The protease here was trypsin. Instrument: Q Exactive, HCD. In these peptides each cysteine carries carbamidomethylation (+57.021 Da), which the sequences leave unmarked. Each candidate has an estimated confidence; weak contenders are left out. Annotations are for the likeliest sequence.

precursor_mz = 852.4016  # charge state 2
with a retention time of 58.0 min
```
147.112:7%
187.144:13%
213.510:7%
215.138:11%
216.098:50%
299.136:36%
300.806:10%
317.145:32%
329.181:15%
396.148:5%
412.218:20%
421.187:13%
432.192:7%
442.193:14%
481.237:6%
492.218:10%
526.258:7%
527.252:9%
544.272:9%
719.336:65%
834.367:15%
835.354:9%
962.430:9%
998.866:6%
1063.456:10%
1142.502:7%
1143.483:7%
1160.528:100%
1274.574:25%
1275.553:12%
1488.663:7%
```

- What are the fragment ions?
  147.112  y1 +K
719.336  y6
834.367  y7 +D
962.430  y8 +Q
1063.456  y9 +T
1160.528  y10 +P
1274.574  y11 +N
216.098  b2 +SQ
317.145  b3 +T
544.272  b5 +LN
1142.502  y10-H2O
1143.483  y10-NH3
299.136  b3-H2O
412.218  b4-H2O
526.258  b5-H2O
527.252  b5-NH3
187.144  internal TL-CO
215.138  internal TL
329.181  internal TLN
442.193  internal PTQD

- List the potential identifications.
  SQTLNPTQDPSECVK (near certain, 99%)

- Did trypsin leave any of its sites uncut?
  None present.